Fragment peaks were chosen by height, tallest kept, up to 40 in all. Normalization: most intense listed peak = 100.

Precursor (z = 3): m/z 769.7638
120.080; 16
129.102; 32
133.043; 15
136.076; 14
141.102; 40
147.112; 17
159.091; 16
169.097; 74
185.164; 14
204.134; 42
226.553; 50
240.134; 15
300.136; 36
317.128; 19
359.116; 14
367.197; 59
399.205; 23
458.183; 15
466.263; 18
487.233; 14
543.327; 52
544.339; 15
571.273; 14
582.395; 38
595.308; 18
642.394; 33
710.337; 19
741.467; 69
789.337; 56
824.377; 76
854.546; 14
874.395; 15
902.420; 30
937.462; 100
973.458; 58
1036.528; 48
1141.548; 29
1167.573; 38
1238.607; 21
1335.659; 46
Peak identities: 543.327 = y5; 642.394 = y6; 741.467 = y7; 854.546 = y8; 582.395 = b5; 1335.659 = b12-NH3; 159.091 = W immonium
Rank 1: KLNLIPEEWGGDTIVVPISAR
Reliability: 0.90
PTMs: none | Elemental formula: C105H171N27O31 | Cleavages seen: 5 of 20 | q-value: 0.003 | From protein: Translation initiation factor IF-2 (infB, A0A7V4NFJ5) | Taxon: Fervidobacterium pennivorans | Observed mass: 2306.270 Da | Specificity: one end was not made by the enzyme

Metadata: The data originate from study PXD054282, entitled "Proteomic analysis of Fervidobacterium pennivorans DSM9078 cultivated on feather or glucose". Sample source (organism): Fervidobacterium pennivorans DSM 9078. The enzyme used for digestion was trypsin. Recorded on Orbitrap Exploris 480.